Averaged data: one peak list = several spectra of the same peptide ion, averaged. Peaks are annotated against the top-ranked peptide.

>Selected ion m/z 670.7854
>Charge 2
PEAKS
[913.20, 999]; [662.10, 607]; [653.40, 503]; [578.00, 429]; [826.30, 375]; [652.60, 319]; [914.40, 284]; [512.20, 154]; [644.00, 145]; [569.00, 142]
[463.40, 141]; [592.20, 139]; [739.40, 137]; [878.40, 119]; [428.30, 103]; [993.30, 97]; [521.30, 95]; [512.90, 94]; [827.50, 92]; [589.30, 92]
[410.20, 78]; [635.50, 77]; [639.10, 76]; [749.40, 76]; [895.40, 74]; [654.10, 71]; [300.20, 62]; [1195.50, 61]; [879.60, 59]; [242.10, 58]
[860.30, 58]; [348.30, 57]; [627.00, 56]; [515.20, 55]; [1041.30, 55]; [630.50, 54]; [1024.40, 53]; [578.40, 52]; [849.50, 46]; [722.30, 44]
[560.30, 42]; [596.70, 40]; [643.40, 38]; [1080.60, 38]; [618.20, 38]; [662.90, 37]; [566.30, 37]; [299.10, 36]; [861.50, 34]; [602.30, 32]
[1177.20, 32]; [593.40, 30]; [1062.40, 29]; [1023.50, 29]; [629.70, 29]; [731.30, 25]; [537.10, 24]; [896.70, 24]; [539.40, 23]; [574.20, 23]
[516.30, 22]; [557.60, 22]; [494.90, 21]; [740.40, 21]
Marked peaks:
y3: 348.30
y4: 463.40
y5: 592.20
y6: 739.40
y7: 826.30
y8: 913.20
y9^2: 521.30
y10^2: 578.00
y11^2: 635.50
b3: 300.20
b4: 428.30
b5: 515.20
b6: 602.30
b7: 749.40
b8: 878.40
b9: 993.30
b10: 1080.60
y6-NH3: 722.30
y8-H2O: 895.40
y9-H2O: 1023.50
y9-NH3: 1024.40
y9-H2O^2: 512.20
y10-H2O^2: 569.00
b4-H2O: 410.20
b7-H2O: 731.30
b8-H2O: 860.30
b10-H2O: 1062.40
p-H2O^2: 662.10
b5 13C: 516.30
y6 13C: 740.40
b8 13C: 879.60
Interpretation: ADLQSSM[Oxidation]EDSNK - near certain
Mods: oxidation on M7 | Theoretical neutral mass: 1339.5562 Da | Explained intensity: 63% | Bond coverage: 10 of 11 | Species: Schizosaccharomyces pombe | Residues whose order the peaks leave open: N11-K12

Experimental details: Sample source (organism): Schizosaccharomyces pombe. Tandem mass spectra were obtained by CID. Fragment m/z values are accurate only to about 0.5.